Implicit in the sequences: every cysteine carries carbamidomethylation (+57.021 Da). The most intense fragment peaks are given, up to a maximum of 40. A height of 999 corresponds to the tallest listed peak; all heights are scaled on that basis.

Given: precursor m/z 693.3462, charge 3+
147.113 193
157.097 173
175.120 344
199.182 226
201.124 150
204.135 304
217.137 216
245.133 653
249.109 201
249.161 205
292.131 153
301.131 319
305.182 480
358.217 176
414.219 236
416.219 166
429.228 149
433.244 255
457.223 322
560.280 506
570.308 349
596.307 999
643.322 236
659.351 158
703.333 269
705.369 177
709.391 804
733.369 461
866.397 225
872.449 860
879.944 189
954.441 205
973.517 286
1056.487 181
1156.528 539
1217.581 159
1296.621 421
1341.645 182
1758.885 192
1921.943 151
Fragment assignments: 147.113 = y1, 204.135 = y2, 305.182 = y3, 433.244 = y4, 596.307 = y5, 709.391 = y6, 872.449 = y7, 973.517 = y8, 1217.581 = y10, 1758.885 = y14, 879.944 = y14²⁺, 1921.943 = y15, 157.097 = b2, 457.223 = b4, 570.308 = b5, 733.369 = b6, 416.219 = y4-NH3, 429.228 = a4, 292.131 = int. YQ, 301.131 = int. YH, 414.219 = int. YHL
Best candidate: GVYHLYKDETYLYQTGK
How sure: very strong, 99%
Modified residues: none
Elemental formula: C97H140N22O29
Theoretical neutral mass: 2077.0157 Da
Error: +0.5 ppm
Backbone bonds with an ion: 14 of 16
Order not shown by the fragments: G1-V2, D8-E9

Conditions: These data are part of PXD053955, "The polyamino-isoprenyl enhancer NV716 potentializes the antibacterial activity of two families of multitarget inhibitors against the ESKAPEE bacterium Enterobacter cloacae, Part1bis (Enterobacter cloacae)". Sample source (organism): Enterobacter cloacae. The proteins had been digested by trypsin. The experiment used Q Exactive Plus as its mass spectrometer. Where isotope peaks gave a fragment's charge, it was converted to its singly charged m/z.